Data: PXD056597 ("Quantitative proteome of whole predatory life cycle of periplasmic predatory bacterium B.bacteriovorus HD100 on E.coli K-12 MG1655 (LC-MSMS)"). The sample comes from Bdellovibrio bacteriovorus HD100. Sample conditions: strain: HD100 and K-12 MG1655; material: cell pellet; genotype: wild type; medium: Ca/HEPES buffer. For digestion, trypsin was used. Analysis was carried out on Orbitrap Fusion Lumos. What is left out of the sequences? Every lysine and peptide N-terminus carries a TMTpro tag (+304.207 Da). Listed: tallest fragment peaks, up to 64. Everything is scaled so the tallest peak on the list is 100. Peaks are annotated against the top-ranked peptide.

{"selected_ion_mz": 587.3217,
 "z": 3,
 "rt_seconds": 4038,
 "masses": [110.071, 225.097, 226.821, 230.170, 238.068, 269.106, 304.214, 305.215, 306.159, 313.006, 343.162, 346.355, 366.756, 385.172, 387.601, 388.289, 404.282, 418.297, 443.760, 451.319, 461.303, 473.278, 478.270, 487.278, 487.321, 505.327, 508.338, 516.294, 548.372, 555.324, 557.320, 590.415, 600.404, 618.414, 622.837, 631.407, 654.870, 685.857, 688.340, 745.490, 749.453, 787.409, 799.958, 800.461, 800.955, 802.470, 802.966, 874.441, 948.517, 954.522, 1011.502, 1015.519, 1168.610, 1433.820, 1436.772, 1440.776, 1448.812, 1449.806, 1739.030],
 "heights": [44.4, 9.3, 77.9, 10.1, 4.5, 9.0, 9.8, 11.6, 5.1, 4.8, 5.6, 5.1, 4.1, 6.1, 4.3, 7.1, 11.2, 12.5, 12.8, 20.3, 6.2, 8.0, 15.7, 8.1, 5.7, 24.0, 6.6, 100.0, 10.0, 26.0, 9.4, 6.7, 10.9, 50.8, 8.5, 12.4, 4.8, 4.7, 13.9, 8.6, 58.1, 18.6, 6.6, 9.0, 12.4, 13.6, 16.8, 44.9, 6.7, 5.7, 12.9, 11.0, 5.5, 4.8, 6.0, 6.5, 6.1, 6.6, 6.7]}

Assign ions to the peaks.
- y2 +MR, 306.159
- y4 +PI, 516.294
- y6 +GD, 688.340
- y7 +V, 787.409
- y8 +S, 874.441
- y9 +H, 1011.502
- b1 +V, 404.282
- b2 +T, 505.327
- b3 +L, 618.414
- b4 +M, 749.453
- b5(2+) +H, 443.760
- b6(2+) +S, 487.278
- b9(2+) +VGD, 622.837
- b2-18, 487.321
- b3-18, 600.404
- b6-18(2+), 478.270
- b11-18, 1436.772
- a3, 590.415
- internal-HS, 225.097
- internal-MH, 269.106
- immonium H, 110.071
- tag ion, 305.215

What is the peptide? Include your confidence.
{"VTLMHSVGDPIMR": 0.99}

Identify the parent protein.
UspA domain-containing protein (Bd3819, Q6MGV2), residues 189 to 201.

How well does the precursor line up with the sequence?
Theoretical m/z 587.3221; mass error -0.7 ppm.

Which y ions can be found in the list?
y2, y4, y6, y7, y8 and y9.